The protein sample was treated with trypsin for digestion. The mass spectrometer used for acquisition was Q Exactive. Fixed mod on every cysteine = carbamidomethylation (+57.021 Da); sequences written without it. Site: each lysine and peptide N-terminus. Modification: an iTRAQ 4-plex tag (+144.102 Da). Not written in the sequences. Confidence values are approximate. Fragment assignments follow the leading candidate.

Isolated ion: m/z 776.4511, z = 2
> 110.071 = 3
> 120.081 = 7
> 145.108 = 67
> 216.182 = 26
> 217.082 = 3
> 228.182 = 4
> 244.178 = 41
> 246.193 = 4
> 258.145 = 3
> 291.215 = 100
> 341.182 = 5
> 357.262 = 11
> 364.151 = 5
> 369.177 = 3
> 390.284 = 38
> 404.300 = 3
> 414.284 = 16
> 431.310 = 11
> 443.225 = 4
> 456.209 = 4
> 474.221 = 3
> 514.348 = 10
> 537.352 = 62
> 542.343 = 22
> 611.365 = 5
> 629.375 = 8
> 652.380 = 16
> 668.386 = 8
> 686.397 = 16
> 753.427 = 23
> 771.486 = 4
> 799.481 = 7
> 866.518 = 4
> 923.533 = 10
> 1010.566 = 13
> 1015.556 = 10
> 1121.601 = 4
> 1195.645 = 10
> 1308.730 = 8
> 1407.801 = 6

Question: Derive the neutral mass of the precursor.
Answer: The expression (m/z − 1.00728) × 2 evaluates to 1550.888 Da.

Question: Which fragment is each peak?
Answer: immonium F = 120.081, whole tag = 145.108, a1 = 216.182, internal-TD = 217.082, b1 = 244.178, internal-SGI = 258.145, y1 = 291.215, b2 = 357.262, internal-TDF = 364.151, y2 = 390.284, b3 = 414.284, a4 = 514.348, y3 = 537.352, b4 = 542.343, b5-18 = 611.365, b5 = 629.375, y4 = 652.380, b6-18 = 668.386, b6 = 686.397, y5 = 753.427, a7 = 771.486, b7 = 799.481, y6 = 866.518, y7 = 923.533, y8 = 1010.566, b9 = 1015.556, y9-17 = 1121.601, y10 = 1195.645, y11 = 1308.730

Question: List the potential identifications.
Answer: VLGQSGITDFVK (0.99)

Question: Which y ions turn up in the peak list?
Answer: y1, y2, y3, y4, y5, y6, y7, y8, y10 and y11.